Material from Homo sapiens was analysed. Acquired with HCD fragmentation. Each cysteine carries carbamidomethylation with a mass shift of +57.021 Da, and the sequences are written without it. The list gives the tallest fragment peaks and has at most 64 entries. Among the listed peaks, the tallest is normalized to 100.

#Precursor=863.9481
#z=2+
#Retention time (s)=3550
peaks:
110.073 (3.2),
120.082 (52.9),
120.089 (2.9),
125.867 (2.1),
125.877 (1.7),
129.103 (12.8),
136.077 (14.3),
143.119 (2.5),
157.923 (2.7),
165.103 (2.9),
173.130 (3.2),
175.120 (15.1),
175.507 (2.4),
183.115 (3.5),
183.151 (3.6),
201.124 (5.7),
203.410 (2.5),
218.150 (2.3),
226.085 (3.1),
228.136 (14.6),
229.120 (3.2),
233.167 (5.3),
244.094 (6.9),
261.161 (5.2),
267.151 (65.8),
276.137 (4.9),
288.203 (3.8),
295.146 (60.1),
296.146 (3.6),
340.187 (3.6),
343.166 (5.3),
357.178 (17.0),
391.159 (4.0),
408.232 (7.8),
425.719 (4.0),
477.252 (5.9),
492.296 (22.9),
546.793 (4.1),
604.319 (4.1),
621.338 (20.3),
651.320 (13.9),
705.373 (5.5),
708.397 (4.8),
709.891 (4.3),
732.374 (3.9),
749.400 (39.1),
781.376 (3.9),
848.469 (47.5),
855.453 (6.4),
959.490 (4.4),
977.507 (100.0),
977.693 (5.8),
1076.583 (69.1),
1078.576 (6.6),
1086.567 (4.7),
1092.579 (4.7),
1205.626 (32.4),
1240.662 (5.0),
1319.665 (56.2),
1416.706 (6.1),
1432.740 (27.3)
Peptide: FFLNEVEVQEGFLR
Chance of being right: 99%
Alternative assignments: none found
Modifications: none; Calculated mass: 1725.8726 Da; Matched intensity: 83%; Cleavages seen: 11 of 13; From protein: Activating signal cointegrator 1 complex subunit 1 (ASCC1, Q8N9N2); Protein's organism: Homo sapiens; Stretches of unproven order: G11-F12
Annotated peaks: 175.12 y1 +R, 288.20 y2 +L, 492.30 y4 +GF, 621.34 y5 +E, 749.40 y6 +Q, 848.47 y7 +V, 977.51 y8 +E, 1076.58 y9 +V, 1205.63 y10 +E, 1319.67 y11 +N, 1432.74 y12 +L, 295.15 b2 +FF, 408.23 b3 +L, 651.32 b5 +NE, 604.32 y5-NH3, 959.49 y8-H2O, 732.37 b6-H2O, 267.15 a2, 201.12 int(EV-CO), 226.09 int(NE-H2O), 228.14 int(LN), 229.12 int(EV), 233.17 int(FL-CO), 244.09 int(NE), 261.16 int(FL), 343.17 int(NEV), 357.18 int(LNE), 120.08 F immonium